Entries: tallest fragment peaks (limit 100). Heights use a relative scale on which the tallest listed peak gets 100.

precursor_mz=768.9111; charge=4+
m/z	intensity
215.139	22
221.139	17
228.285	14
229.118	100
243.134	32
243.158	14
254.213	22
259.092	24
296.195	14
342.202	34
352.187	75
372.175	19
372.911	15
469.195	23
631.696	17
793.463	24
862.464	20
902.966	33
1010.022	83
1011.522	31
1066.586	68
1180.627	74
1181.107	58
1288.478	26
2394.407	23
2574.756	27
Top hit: DLLEEIDLITLLQSLKEEVKDTNSDAK
Estimated confidence: 60%
Alternatives: another sequence or form [40%]
Observed mass: 3071.615 Da
Ions assigned:
m/z 902.966: y16^2+
m/z 1010.022: y18^2+
m/z 1180.627: y21^2+
m/z 229.118: b2
m/z 342.202: b3
m/z 215.139: IT internal
m/z 243.134: LE internal
m/z 259.092: EE internal
m/z 372.175: LEE internal

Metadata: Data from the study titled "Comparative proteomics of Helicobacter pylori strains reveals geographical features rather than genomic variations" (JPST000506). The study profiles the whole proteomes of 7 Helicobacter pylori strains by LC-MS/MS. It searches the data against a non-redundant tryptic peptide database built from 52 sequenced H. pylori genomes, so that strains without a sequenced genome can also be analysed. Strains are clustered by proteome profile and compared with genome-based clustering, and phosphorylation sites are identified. Conditions of this sample: organism: Helicobacter pylori. Protein digestion was performed with trypsin.